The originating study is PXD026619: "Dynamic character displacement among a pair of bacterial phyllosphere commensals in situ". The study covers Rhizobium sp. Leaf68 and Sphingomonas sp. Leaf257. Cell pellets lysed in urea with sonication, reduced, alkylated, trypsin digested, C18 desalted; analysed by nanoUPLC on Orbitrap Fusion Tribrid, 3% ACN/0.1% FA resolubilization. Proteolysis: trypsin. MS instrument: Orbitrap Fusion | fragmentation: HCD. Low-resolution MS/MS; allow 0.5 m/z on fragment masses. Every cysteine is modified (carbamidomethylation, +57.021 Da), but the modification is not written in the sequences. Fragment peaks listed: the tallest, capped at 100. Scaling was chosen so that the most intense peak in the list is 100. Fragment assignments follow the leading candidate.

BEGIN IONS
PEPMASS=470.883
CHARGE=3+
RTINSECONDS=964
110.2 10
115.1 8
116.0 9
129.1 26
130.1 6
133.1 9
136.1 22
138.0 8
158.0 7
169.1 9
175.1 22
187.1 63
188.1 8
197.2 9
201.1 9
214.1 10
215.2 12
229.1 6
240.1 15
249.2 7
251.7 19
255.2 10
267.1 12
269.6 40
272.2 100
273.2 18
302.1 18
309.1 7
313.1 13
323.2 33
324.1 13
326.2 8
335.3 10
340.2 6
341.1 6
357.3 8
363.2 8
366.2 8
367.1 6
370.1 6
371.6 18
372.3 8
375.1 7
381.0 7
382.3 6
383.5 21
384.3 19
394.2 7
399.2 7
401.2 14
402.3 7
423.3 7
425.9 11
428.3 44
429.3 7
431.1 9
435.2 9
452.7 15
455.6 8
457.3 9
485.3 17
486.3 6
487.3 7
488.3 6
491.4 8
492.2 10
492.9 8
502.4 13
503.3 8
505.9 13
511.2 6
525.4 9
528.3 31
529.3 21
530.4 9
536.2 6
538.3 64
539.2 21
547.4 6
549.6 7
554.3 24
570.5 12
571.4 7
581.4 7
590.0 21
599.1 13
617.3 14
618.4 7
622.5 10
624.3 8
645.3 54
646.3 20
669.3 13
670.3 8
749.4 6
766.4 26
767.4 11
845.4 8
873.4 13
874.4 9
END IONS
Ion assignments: y1 +R 175.1 | y2 +P 272.2 | y3 +E 401.2 | y4 +H 538.3 | y4(2+) 269.6 | y5 +M 669.3 | y6 +P 766.4 | y8(2+) +GC 492.2 | b2 +GR 214.1 | b4 +VN(deam) 428.3 | b5 +G 485.3 | b6 +C 645.3 | b6(2+) 323.2 | b7(2+) +P 371.6 | b8 +M 873.4 | b9(2+) +H 505.9 | b10(2+) +E 570.5 | y2-NH3 255.2 | y6-NH3 749.4 | b2-NH3 197.2 | a5 457.3 | immonium H 110.2 | b4 13C 429.3 | b5 13C 486.3 | y4 13C 539.2 | b6 13C 646.3 | y6 13C 767.4 | b8 13C 874.4
Peptide call: GRVN(deam)GCPMHEPR
How sure: 99%
Mods: deamidation on N4
Share of listed intensity explained: 43%
Residues whose order the peaks leave open: G1-R2, V3-N4